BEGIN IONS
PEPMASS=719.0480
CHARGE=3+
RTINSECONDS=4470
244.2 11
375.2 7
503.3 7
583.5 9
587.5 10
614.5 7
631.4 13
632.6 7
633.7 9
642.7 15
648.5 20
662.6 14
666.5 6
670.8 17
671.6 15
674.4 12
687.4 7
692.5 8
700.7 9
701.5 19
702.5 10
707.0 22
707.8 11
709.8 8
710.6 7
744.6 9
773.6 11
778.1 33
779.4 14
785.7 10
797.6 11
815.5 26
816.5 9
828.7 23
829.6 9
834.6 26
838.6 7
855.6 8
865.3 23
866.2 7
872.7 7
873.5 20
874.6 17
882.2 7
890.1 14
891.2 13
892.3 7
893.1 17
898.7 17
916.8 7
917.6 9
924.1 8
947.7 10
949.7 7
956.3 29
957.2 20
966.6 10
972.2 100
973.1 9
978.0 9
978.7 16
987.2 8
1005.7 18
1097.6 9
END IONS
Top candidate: EQLETTLPGLTVELQQMPK (prob. 99%)
Calculated mass: 2154.1242 Da
Matched intensity: 41%
Bond coverage: 12 of 18
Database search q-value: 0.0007
Protein: Oligopeptide transport system substrate-binding protein (SAMN02745229_03056, A0A1M6B0Y4)
Neutral mass: 2154.122 Da
Peaks accounted for: 244.2: y2; 375.2: y3; 503.3: y4; 583.5: b11-H2O^2+ or b5-H2O; 631.4: y5; 632.6: y5 isotope; 670.8: y12^2+; 674.4: a6; 744.6: y6; 778.1: y14^2+; 797.6: b7-H2O; 815.5: b7; 816.5: b7 isotope; 828.7: y15^2+; 855.6: y7-H2O; 873.5: y7; 882.2: b16-H2O^2+; 893.1: y16^2+; 947.7: b17-H2O^2+; 949.7: y17^2+; 972.2: y8; 973.1: y8 isotope

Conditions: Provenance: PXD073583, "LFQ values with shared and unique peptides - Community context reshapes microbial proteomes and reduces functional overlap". Experimental condition: medium: YCFA medium. Digestion of the proteins employed trypsin. Fragmentation used: CID. Fragments were measured at unit resolution, so match them within 0.5 m/z.